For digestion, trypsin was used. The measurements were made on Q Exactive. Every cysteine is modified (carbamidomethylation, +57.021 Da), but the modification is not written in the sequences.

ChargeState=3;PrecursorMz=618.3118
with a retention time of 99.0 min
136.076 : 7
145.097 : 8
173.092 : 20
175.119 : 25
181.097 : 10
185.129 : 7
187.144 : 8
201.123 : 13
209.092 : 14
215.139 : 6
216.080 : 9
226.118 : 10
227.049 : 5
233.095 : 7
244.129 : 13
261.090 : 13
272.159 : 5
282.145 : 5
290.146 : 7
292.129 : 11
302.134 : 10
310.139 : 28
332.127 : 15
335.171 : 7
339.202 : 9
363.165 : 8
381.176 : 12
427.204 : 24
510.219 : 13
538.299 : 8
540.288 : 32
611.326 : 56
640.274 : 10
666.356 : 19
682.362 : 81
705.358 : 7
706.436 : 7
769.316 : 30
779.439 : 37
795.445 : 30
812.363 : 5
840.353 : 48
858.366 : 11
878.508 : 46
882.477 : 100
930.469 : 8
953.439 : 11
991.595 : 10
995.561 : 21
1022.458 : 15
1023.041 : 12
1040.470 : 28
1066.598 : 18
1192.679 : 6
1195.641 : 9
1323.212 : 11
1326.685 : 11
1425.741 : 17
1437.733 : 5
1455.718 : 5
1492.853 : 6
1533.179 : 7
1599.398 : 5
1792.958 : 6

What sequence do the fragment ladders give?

Precursor (3+) at m/z 618.3118: neutral mass 1851.914 Da.

y ions in order from the C-terminus, measured from water plus a proton (19.018):
y1 175.119: +156.101 = R
y2 290.146: +115.027 = D
y3 427.204: +137.058 = H
y4 540.288: +113.084 = L/I
y5 611.326: +71.038 = A
y6 682.362: +71.036 = A
y7 795.445: +113.083 = L/I
y8 882.477: +87.032 = S
y9 995.561: +113.084 = L/I
y10 1066.598: +71.037 = A
y11 1195.641: +129.043 = E
y12 1326.685: +131.044 = M
y13 1455.718: +129.033 = E
Remaining mass between the last y ion and MH+: 397.20 = residues not identified by this step

Reading the b ions from the N-terminus, with a proton (1.007) as the start:
b2 226.118: +225.111 = a gap (could be P + Q, in either order)
b(n) 858.366: +632.248 = residues not identified by this step

From b 226.118, y 1455.718 and the neutral mass: 172.09 = a gap (could be A + T, in either order)

Combined: [225.111 Da][172.09 Da]EMEALSLAALHDR. These steps give only the mass of each gap. Read L as L or I.

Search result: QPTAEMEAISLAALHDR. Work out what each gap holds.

QP weighs 225.111, for the gap of 225.111.
TA weighs 172.085, for the gap of 172.09.
Total: 1851.915 Da calculated, 1851.914 Da from the precursor.

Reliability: very high, 99%
Labelled peaks: 175.119 y1; 290.146 y2; 427.204 y3; 540.288 y4; 611.326 y5; 682.362 y6; 795.445 y7; 882.477 y8; 995.561 y9; 1066.598 y10; 1195.641 y11; 1326.685 y12; 1455.718 y13; 226.118 b2; 858.366 b8; 209.092 b2-NH3; 310.139 b3-NH3; 381.176 b4-NH3; 510.219 b5-NH3; 640.274 b6-H2O; 769.316 b7-H2O; 840.353 b8-H2O; 953.439 b9-H2O; 1040.470 b10-H2O; 145.097 int TA-CO; 173.092 int TA; 185.129 int AI; 201.123 int IS; 233.095 int EM-CO; 261.090 int EM; 272.159 int AIS; 302.134 int TAE; 332.127 int AEM
Likely interfering peptide: AATIVLQSYLR (2+), giving 244.129 b3; 538.299 y4; 666.356 y5; 779.439 y6; 878.508 y7; 991.595 y8